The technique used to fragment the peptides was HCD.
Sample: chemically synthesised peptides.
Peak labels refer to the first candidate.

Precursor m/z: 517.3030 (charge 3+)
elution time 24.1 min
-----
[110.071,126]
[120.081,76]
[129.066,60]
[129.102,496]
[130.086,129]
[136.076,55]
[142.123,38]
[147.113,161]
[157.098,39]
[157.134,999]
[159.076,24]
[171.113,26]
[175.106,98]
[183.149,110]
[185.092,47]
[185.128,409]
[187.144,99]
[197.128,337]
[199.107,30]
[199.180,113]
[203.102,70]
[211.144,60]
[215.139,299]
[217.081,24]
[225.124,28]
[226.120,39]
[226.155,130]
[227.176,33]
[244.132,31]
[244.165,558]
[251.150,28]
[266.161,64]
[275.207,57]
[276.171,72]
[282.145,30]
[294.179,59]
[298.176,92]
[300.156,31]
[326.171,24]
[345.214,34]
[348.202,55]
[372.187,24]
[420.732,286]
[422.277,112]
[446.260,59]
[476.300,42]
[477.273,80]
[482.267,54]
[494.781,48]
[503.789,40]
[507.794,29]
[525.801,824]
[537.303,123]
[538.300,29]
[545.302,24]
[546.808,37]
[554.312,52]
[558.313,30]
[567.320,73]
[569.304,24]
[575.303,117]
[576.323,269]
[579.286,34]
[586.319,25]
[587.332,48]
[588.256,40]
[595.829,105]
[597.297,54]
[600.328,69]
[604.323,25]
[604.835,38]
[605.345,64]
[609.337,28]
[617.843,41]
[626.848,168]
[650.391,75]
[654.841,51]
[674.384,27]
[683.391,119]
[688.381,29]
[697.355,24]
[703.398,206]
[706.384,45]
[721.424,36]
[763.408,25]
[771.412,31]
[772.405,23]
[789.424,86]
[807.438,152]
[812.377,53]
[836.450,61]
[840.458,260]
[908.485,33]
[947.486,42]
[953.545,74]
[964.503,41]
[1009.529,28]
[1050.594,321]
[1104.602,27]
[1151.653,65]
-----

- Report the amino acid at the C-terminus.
  K (lysine).

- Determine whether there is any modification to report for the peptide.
  No, none.

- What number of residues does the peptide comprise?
  Length: 14 residues.

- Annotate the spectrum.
  Imm-H	110.071
y1-H2O	129.102
y1-NH3	130.086
y1	147.113
a2	157.134
internal TP-CO	171.113
internal TT-CO	175.106
internal PL-CO	183.149
internal TT-H2O	185.092
b2	185.128
internal IT-CO	187.144
internal IT-H2O	197.128
internal TP	199.107
internal LI-CO	199.180
internal TT	203.102
internal PL	211.144
internal IT	215.139
y2-H2O	226.155
internal LI	227.176
y2	244.165
internal LH	251.150
internal HK	266.161
internal TTP-H2O	282.145
internal TTP	300.156
y3	345.214
internal PLH	348.202
y7²⁺	420.732
y4	446.260
internal PLHK	476.300
y8²⁺	477.273
y9²⁺	525.801
y10-H2O²⁺	567.320
y5	575.303
y10²⁺	576.323
y11-H2O²⁺	617.843
y11²⁺	626.848
y12-H2O²⁺	674.384
y12²⁺	683.391
y6	703.398
internal PLHKET	706.384
y7	840.458
y8	953.545
y9	1050.594

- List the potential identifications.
  ALITTPLHKETTPK 0.99

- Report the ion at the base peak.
  The peak at m/z 157.134 is assigned to a2, which represents the first 2 residues (AL), charge 1+, minus CO.

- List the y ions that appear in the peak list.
  y1, y2, y3, y4, y5, y6, y7, y8, y9, y10, y11 and y12.

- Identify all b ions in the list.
  b2.

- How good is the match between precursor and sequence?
  The calculated m/z equals 517.3031; accordingly, the error equals -0.2 ppm.